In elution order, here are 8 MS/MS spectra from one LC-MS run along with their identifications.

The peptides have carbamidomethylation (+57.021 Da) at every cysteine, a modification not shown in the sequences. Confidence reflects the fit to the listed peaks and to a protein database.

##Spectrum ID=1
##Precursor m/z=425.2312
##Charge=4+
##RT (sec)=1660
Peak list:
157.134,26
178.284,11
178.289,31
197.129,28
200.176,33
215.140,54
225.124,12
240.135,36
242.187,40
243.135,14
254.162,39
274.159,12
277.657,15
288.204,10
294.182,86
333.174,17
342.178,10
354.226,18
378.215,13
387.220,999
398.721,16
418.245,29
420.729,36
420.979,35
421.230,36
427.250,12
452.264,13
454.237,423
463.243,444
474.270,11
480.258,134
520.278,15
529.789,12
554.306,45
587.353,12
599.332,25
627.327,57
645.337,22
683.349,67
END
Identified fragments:
ion	m/z
y2 +FK	294.182
y4 +PE	520.278
y6²⁺ +PR	387.220
b2 +EL	243.135
b8²⁺	463.243
y6-H2O²⁺	378.215
b2-H2O	225.124
b8-H2O²⁺	454.237
a2	215.140
prec-H2O⁴⁺	420.729
prec-NH3⁴⁺	420.979
int(PR)	254.162
int(PRPE)	480.258
int(PRPEF)	627.327
prec-NH3⁴⁺+i	421.230
Top hit: ELEKPGRDPRPEFK
ID confidence: 90%
Error: +3.5 ppm; Observed mass: 1696.896 Da

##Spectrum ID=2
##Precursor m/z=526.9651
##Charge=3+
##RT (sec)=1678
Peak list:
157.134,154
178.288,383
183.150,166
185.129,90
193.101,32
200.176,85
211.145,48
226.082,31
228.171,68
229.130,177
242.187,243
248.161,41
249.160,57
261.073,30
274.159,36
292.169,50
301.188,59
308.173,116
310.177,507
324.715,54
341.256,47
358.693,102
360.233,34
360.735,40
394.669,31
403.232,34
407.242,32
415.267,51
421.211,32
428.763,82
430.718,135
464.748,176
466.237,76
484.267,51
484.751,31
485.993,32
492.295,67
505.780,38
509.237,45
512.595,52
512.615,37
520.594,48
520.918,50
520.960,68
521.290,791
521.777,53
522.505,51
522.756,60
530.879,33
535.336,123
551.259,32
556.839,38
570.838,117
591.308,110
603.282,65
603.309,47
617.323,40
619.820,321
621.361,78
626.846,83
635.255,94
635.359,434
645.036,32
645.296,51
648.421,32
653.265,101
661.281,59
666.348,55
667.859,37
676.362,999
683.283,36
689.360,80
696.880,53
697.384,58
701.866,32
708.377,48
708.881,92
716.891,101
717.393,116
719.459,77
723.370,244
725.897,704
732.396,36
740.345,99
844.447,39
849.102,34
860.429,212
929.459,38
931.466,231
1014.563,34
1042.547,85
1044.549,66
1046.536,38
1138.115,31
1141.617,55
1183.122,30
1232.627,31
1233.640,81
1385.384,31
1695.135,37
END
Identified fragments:
ion	m/z
y2 +YK	310.177
y5 +NLE	666.348
y6 +G	723.370
y7 +H	860.429
y7²⁺	430.718
y8 +A	931.466
y8²⁺	466.237
y9 +L	1044.549
y10²⁺ +H	591.308
y11²⁺ +G	619.820
y12²⁺ +I	676.362
y13²⁺ +V	725.897
y13³⁺	484.267
b2 +KV	228.171
b3 +I	341.256
b5 +GH	535.336
b6 +L	648.421
b6²⁺	324.715
b7 +A	719.459
b7²⁺	360.233
b8²⁺ +H	428.763
b11²⁺ +GNL	570.838
b12²⁺ +E	635.359
b13²⁺ +Y	716.891
y2-H2O	292.169
y3-H2O	421.211
b2-NH3	211.145
b10-NH3²⁺	505.780
b12-NH3²⁺	626.846
b13-NH3²⁺	708.377
a2	200.176
prec-H2O³⁺	520.960
prec-NH3³⁺	521.290
int(LA-CO)	157.134
int(LA)	185.129
int(IGH)	308.173
int(VIGH)	407.242
b13²⁺+i	717.393
Top hit: KVIGHLAHGNLEYK
ID confidence: 99%
Error: +3.6 ppm; Observed mass: 1577.873 Da

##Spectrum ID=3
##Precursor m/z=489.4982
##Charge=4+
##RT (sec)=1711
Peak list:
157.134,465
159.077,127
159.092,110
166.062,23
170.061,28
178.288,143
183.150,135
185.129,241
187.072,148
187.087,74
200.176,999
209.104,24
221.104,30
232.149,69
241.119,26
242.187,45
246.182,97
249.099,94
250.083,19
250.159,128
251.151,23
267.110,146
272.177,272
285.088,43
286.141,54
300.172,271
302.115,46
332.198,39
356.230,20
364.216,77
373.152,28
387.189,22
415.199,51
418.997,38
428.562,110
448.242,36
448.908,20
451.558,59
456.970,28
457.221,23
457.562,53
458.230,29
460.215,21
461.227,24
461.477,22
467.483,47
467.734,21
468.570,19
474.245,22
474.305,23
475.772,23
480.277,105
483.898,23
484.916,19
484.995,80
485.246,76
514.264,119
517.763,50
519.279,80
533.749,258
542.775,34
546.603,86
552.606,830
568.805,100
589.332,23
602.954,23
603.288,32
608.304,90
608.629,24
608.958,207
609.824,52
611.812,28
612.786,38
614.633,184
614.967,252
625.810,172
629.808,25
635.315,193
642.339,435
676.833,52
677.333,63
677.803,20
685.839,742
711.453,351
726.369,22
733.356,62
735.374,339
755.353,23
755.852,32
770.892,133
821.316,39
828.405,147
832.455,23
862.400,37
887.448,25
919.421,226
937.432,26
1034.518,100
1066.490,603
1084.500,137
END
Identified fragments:
ion	m/z
y4	474.305
y5 +D	589.332
y7 +KD	832.455
y8²⁺ +D	474.245
y9²⁺ +H	542.775
y11²⁺ +GQ	635.315
y12²⁺ +T	685.839
y12³⁺	457.562
y13²⁺ +V	735.374
y14²⁺ +A	770.892
y14³⁺	514.264
y15²⁺ +D	828.405
y15³⁺	552.606
y16³⁺ +W	614.633
y16⁴⁺	461.227
b2 +LW	300.172
b3 +D	415.199
y12-H2O²⁺	676.833
y13-H2O²⁺	726.369
a2	272.177
prec-H2O⁴⁺	484.995
prec-NH3⁴⁺	485.246
int(DAV)	286.141
int(WDA)	373.152
int(DAVT)	387.189
imm(W)	159.092
y16⁴⁺+i	461.477
y16³⁺+i	614.967
y12-H2O²⁺+i	677.333
Top hit: LWDAVTGQHDKDDQAKK
ID confidence: 99%
Error: +4.7 ppm; Observed mass: 1953.964 Da

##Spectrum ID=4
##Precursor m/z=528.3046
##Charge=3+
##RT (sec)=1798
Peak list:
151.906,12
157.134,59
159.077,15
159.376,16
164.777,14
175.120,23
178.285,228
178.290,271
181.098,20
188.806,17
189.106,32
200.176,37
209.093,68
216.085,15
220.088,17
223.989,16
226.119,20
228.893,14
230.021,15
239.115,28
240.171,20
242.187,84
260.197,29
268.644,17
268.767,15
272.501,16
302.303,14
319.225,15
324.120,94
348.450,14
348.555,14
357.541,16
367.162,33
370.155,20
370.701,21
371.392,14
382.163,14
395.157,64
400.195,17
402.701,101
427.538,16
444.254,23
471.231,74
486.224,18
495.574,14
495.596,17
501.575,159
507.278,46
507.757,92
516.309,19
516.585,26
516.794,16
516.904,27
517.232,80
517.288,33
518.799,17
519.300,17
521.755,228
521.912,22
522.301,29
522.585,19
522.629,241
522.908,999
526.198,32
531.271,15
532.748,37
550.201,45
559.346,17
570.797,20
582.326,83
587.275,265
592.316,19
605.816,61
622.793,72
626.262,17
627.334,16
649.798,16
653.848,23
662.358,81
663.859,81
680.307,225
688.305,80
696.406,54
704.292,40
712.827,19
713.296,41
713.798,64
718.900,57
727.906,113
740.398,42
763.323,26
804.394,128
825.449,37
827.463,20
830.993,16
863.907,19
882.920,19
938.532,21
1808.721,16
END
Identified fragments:
ion	m/z
y2 +IK	260.197
y5 +DAI	559.346
y6 +H	696.406
y7 +E	825.449
y8 +L	938.532
y10²⁺ +PQ	582.326
y11²⁺ +Y	663.859
y12²⁺ +K	727.906
b7²⁺	444.254
b10²⁺ +HDA	605.816
b11²⁺ +I	662.358
b12²⁺ +I	718.900
y2-H2O	242.187
b2-NH3	240.171
b11-NH3²⁺	653.848
prec-H2O³⁺	522.301
prec-NH3³⁺	522.629
Top hit: KKYPQLEHDAIIK
ID confidence: 99%
Error: +2.6 ppm; Observed mass: 1581.892 Da

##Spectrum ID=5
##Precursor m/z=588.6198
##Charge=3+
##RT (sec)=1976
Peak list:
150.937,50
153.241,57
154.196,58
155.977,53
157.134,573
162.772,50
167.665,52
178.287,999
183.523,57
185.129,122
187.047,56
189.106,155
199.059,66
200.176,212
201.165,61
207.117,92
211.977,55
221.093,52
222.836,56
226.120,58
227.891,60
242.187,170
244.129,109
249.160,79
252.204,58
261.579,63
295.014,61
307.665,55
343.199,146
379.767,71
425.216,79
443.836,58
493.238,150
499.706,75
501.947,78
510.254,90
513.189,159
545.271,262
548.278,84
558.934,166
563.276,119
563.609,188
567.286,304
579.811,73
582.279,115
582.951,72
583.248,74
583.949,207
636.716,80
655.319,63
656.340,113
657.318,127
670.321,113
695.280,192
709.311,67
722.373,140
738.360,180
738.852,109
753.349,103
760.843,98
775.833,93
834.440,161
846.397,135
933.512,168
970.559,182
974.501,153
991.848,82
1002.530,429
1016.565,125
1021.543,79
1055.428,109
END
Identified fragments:
ion	m/z
y10²⁺	545.271
y12²⁺ +SY	670.321
y13²⁺ +H	738.852
b4	425.216
prec-CH4SO³⁺	567.286
Top hit: SSIHSYRGPGLEEGM(+15.99)K
ID confidence: 90%
Error: +3.8 ppm; Observed mass: 1762.838 Da

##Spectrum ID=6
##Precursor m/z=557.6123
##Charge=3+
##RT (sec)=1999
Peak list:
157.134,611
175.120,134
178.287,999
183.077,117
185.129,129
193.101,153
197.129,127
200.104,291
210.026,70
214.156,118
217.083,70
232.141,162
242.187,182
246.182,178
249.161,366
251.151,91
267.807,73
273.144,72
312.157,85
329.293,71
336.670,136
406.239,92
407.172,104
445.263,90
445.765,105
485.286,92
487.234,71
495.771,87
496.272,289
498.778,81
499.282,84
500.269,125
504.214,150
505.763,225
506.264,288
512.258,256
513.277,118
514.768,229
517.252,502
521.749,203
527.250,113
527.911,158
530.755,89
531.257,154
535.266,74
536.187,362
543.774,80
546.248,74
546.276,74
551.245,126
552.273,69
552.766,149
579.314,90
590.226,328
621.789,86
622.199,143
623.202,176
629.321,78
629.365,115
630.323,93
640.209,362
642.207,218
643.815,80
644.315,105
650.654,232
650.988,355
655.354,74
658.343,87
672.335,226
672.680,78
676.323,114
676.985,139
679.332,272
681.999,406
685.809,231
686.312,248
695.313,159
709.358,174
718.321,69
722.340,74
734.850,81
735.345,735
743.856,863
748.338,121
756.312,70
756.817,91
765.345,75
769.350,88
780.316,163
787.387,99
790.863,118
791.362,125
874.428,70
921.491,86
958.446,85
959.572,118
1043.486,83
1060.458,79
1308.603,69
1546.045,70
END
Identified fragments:
ion	m/z
y1 +R	175.120
y5	655.354
y8 +GDM	958.446
y9²⁺ +K	543.774
y11²⁺ +AE	643.815
y12²⁺ +A	679.332
y13²⁺ +E	743.856
b2 +AI	185.129
y9-NH3²⁺	535.266
y13-H2O²⁺	734.850
y13-NH3²⁺	735.345
a2	157.134
y11²⁺+i	644.315
Top hit: AIEAAEKGDMTELHR
ID confidence: 99%
Error: +3.4 ppm; Observed mass: 1669.815 Da

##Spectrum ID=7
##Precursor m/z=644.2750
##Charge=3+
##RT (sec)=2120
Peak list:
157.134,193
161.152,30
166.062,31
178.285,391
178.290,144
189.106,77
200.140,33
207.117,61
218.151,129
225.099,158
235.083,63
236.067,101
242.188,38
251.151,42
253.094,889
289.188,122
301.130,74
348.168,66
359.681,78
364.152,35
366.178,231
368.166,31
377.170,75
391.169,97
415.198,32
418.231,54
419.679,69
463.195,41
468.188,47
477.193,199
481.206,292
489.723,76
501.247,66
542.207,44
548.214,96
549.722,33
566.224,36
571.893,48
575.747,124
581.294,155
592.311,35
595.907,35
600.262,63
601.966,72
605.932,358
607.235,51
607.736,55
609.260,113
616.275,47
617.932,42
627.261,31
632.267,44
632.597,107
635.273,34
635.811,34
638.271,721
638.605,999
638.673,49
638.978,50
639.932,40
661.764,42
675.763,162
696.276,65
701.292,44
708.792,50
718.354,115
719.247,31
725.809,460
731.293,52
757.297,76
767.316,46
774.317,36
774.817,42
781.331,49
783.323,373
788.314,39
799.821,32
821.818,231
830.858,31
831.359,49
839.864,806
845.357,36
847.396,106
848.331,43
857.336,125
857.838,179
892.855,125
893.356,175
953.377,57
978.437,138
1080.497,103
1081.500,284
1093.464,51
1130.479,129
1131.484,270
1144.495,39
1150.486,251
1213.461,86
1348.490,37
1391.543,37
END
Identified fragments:
ion	m/z
y2 +AK	218.151
y3 +A	289.188
y4 +E	418.231
y5 +Y	581.294
y6 +H	718.354
y6²⁺	359.681
y7 +E	847.396
y8 +M	978.437
y8²⁺	489.723
y9 +D	1093.464
y10 +G	1150.486
y10²⁺	575.747
y12²⁺ +YH	725.809
y13²⁺ +D	783.323
y14²⁺ +L	839.864
y15³⁺ +H	605.932
b2 +DH	253.094
b3 +L	366.178
b4 +D	481.206
b6 +YH	781.331
b6²⁺	391.169
b7²⁺ +G	419.679
b8 +D	953.377
b8²⁺	477.193
b10 +ME	1213.461
b10²⁺	607.235
b11²⁺ +H	675.763
b12²⁺ +Y	757.297
b13²⁺ +E	821.818
b14²⁺ +A	857.336
b15²⁺ +A	892.855
y2-H2O	200.140
y7-H2O²⁺	415.198
y11-H2O²⁺	635.273
y13-H2O²⁺	774.317
y14-H2O²⁺	830.858
y14-NH3²⁺	831.359
b2-H2O	235.083
b3-H2O	348.168
b4-H2O	463.195
b8-H2O²⁺	468.188
b14-H2O²⁺	848.331
a2	225.099
prec-H2O³⁺	638.271
prec-NH3³⁺	638.605
int(HL)	251.151
int(YH)	301.130
int(YEA)	364.152
b10²⁺+i	607.736
y13-H2O²⁺+i	774.817
b14²⁺+i	857.838
b15²⁺+i	893.356
Top hit: DHLDYHGDMEHYEAAK
ID confidence: 99%
Error: +4.1 ppm; Observed mass: 1929.803 Da

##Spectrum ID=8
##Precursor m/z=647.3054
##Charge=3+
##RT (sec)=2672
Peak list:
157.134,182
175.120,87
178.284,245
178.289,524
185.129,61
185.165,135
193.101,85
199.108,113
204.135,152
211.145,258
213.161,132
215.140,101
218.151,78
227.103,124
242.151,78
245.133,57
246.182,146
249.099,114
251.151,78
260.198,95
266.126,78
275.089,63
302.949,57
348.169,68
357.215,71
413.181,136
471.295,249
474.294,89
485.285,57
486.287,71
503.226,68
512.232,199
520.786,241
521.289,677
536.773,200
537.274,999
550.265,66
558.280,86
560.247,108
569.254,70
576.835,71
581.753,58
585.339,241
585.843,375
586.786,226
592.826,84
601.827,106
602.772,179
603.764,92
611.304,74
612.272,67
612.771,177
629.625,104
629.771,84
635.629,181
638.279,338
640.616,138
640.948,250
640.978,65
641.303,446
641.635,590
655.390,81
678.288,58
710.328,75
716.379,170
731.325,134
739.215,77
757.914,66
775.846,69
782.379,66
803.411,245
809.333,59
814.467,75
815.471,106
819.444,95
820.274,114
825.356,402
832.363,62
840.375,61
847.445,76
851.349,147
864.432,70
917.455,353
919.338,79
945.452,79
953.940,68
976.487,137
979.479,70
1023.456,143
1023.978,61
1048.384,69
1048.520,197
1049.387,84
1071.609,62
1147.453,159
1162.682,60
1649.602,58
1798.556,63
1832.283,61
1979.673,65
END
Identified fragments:
ion	m/z
y2 +GK	204.135
y5 +PGI	471.295
y6 +N	585.339
y7 +M	716.379
y8 +S	803.411
y9 +N	917.455
y11²⁺ +PT	558.280
b5	710.328
b6 +D	825.356
b6²⁺	413.181
b8 +PT	1023.456
b8²⁺	512.232
b9²⁺ +N	569.254
b10²⁺ +S	612.771
b11²⁺ +M	678.288
y4-NH3	357.215
b8-H2O²⁺	503.226
b9-H2O²⁺	560.247
b10-H2O²⁺	603.764
prec-H2O³⁺	641.303
prec-NH3³⁺	641.635
Top hit: FYRENDPTNSMNPGIGK
ID confidence: 99%
Error: +2.6 ppm; Observed mass: 1938.894 Da

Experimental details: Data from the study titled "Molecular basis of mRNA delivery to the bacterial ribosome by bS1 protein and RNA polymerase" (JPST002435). The specimen is from Escherichia coli. The study examines how the 30S ribosomal subunit is recruited to mRNAs by ribosomal protein bS1 and RNA polymerase, combining cryo-EM, single-molecule fluorescence and whole-cell cross-linking mass spectrometry. These runs are peptide size-exclusion fractions of one cross-linked E. coli sample enriched by RNA polymerase (RpoB) pull-down, each injected once or twice. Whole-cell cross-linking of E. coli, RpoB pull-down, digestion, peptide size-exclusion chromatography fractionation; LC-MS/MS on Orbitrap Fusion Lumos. Sample details: fraction: peptide SEC fraction 11. Digest: trypsin. Tandem mass spectra were obtained on Orbitrap Fusion Lumos by means of HCD fragmentation.